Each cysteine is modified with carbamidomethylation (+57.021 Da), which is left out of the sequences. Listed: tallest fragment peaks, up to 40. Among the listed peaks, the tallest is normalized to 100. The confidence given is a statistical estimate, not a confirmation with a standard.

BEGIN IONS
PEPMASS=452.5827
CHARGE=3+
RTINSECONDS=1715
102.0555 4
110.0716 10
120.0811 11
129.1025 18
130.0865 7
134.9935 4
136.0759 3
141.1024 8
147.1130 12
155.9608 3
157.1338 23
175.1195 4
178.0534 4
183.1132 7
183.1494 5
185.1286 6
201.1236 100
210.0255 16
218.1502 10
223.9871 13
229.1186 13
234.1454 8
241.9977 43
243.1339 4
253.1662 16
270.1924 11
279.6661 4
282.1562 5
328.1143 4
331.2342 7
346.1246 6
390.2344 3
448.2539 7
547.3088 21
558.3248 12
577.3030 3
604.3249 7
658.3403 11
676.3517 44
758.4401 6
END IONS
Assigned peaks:
147.1130 → y1 +K
234.1454 → y2 +S
390.2344 → y4 +GV
558.3248 → y6 +PA
279.6661 → y6++
758.4401 → y8 +SL
448.2539 → y9++ +H
185.1286 → b2 +AL
129.1025 → y1-H2O
130.0865 → y1-NH3
577.3030 → y11-H2O++
157.1338 → a2
102.0555 → immonium E
110.0716 → immonium H
120.0811 → immonium F
Leading candidate: ALEFHSLPAGVSK (prob. 99%)
Chemical formula: C62H98N16O18 | Matched intensity: 27% | Backbone bonds with an ion: 7 of 12 | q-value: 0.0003 | Neutral mass: 1354.726 Da | Stretches of unproven order: A1-L2, E3-F4, S6-L7, P8-A9, G10-V11

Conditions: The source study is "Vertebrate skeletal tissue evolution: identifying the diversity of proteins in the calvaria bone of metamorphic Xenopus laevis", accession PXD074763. This sample is of Xenopus laevis origin. The sample: material: calvaria bone (frontoparietal); time: stage NF60 (metamorphic tadpole). Enzymatic digestion was performed using trypsin. Fragmentation by HCD; spectra measured on Q Exactive HF-X.